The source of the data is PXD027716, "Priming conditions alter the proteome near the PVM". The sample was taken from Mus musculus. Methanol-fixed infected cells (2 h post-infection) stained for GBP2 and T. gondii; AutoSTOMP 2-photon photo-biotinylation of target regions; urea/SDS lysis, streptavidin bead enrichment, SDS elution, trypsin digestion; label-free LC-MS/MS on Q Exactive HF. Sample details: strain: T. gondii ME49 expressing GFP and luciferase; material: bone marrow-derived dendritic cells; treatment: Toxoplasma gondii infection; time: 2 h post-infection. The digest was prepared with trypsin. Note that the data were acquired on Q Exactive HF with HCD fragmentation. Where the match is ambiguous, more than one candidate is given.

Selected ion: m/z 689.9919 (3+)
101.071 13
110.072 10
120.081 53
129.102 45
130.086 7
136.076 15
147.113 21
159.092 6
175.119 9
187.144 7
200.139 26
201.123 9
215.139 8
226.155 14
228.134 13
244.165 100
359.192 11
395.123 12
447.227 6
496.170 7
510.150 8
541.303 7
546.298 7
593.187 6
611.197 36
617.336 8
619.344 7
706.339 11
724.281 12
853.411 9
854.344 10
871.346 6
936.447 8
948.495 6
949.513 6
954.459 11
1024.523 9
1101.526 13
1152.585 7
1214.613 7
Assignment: KIGDEYFTFITDC(triox)KDPK (likely, 80%)
Neutral mass: 2066.954 Da
Labelled peaks:
147.113	y1
244.165	y2
359.192	y3
706.339	b6
853.411	b7
954.459	b8
1101.526	b9
1214.613	b10
129.102	y1-H2O
130.086	y1-NH3
226.155	y2-H2O
936.447	b8-H2O
187.144	internal IT-CO
215.139	internal IT
395.123	internal DC(triox)K
496.170	internal TDC(triox)K
510.150	internal DC(triox)KD
120.081	imm F
136.076	imm Y